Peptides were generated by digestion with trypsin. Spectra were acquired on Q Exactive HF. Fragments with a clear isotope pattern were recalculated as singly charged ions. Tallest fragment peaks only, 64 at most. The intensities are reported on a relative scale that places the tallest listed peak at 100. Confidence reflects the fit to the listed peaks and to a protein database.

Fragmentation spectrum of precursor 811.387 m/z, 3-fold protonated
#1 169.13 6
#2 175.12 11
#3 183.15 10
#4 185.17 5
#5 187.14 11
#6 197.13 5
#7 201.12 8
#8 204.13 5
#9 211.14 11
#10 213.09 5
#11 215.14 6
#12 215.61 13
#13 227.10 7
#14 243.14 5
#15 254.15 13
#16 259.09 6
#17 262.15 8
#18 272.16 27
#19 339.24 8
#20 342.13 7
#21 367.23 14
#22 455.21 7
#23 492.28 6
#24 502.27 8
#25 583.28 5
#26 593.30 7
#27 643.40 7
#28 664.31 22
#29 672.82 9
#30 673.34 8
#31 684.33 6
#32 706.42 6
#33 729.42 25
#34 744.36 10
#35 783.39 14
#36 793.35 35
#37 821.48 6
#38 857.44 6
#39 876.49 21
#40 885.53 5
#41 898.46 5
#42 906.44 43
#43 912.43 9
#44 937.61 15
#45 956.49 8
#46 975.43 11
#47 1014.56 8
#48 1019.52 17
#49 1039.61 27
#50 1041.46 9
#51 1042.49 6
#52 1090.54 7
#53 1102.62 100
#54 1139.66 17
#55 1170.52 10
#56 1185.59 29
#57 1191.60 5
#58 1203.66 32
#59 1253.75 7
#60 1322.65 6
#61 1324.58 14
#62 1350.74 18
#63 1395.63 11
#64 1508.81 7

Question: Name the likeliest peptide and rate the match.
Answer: PLEDQTVEEEATAILEC(cam)ELSR
Chance of being right: 0.99

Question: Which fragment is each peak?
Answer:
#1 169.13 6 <unassigned>
#2 175.12 11 <y1>
#3 183.15 10 <a2>
#4 185.17 5 <unassigned>
#5 187.14 11 <unassigned>
#6 197.13 5 <unassigned>
#7 201.12 8 <unassigned>
#8 204.13 5 <unassigned>
#9 211.14 11 <b2>
#10 213.09 5 <unassigned>
#11 215.14 6 <unassigned>
#12 215.61 13 <unassigned>
#13 227.10 7 <unassigned>
#14 243.14 5 <unassigned>
#15 254.15 13 <unassigned>
#16 259.09 6 <unassigned>
#17 262.15 8 <y2>
#18 272.16 27 <unassigned>
#19 339.24 8 <unassigned>
#20 342.13 7 <unassigned>
#21 367.23 14 <unassigned>
#22 455.21 7 <b4>
#23 492.28 6 <unassigned>
#24 502.27 8 <unassigned>
#25 583.28 5 <b5>
#26 593.30 7 <unassigned>
#27 643.40 7 <unassigned>
#28 664.31 22 <y5>
#29 672.82 9 <unassigned>
#30 673.34 8 <unassigned>
#31 684.33 6 <b6>
#32 706.42 6 <unassigned>
#33 729.42 25 <unassigned>
#34 744.36 10 <unassigned>
#35 783.39 14 <b7>
#36 793.35 35 <y6>
#37 821.48 6 <unassigned>
#38 857.44 6 <unassigned>
#39 876.49 21 <unassigned>
#40 885.53 5 <unassigned>
#41 898.46 5 <unassigned>
#42 906.44 43 <y7>
#43 912.43 9 <b8>
#44 937.61 15 <unassigned>
#45 956.49 8 <unassigned>
#46 975.43 11 <unassigned>
#47 1014.56 8 <unassigned>
#48 1019.52 17 <y8>
#49 1039.61 27 <unassigned>
#50 1041.46 9 <b9>
#51 1042.49 6 <unassigned>
#52 1090.54 7 <y9>
#53 1102.62 100 <unassigned>
#54 1139.66 17 <unassigned>
#55 1170.52 10 <b10>
#56 1185.59 29 <unassigned>
#57 1191.60 5 <y10>
#58 1203.66 32 <unassigned>
#59 1253.75 7 <unassigned>
#60 1322.65 6 <unassigned>
#61 1324.58 14 <b12-H2O>
#62 1350.74 18 <unassigned>
#63 1395.63 11 <b13-H2O>
#64 1508.81 7 <unassigned>